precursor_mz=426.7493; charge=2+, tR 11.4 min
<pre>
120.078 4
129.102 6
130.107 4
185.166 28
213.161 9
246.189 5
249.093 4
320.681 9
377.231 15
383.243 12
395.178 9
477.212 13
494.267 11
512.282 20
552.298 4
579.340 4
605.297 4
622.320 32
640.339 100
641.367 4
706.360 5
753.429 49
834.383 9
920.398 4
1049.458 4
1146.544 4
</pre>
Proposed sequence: VLQEHVK (confident)
Calculated mass: 851.4865 Da
Error: -2.9 ppm
Intensity explained: 71%
From protein: Acyl-coenzyme A synthetase ACSM2, mitochondrial (Acsm2, Q8K0L3)
Protein positions: 527-533
Observed mass: 851.484 Da
Annotated peaks:
m/z 383.24: y3
m/z 512.28: y4
m/z 640.34: y5
m/z 753.43: y6
m/z 213.16: b2
m/z 129.10: y1-H2O
m/z 494.27: y4-H2O
m/z 622.32: y5-H2O
m/z 185.17: a2

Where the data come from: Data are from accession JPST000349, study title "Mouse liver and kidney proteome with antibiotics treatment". The sample analysed here came from Mus musculus. Protease for the digest: trypsin. Spectra were acquired on TripleTOF 5600.